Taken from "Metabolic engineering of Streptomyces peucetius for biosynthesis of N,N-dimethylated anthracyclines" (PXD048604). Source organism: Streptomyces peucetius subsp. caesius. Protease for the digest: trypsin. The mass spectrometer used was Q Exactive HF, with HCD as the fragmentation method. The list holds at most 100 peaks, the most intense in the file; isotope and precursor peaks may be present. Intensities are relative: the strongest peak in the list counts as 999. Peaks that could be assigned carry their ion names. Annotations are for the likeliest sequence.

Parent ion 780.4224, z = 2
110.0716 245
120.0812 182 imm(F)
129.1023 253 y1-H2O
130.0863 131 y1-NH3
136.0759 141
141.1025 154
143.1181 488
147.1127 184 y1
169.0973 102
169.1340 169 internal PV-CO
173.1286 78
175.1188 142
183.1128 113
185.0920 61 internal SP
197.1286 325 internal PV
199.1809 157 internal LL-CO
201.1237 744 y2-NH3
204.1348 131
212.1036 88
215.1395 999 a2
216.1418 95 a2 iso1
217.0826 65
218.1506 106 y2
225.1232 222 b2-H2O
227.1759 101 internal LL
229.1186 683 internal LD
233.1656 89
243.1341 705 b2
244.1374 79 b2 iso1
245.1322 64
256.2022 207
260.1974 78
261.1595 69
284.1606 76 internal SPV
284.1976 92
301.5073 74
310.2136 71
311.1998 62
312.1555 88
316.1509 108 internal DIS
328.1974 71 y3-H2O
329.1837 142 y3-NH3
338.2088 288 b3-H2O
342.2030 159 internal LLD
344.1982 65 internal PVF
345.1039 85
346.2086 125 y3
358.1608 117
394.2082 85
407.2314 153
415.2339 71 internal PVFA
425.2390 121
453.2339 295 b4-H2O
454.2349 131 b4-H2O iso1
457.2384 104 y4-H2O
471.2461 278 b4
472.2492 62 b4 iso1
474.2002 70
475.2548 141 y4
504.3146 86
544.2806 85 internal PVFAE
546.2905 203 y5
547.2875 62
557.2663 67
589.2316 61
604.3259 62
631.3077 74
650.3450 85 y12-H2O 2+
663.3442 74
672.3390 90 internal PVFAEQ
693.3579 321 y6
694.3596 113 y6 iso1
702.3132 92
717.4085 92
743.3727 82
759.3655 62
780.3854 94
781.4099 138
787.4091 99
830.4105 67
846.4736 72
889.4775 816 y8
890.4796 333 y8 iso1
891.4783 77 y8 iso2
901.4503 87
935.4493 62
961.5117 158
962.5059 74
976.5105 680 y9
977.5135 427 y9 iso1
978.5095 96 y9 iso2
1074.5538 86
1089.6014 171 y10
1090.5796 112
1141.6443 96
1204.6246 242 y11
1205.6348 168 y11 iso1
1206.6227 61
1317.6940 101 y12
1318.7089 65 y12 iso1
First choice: ELLDISPVFAEQAK 0.99
PTMs: none; Formula: C71H114N16O23; Matched intensity: 68%; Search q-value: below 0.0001; Order not shown by the fragments: E1-L2, P7-V8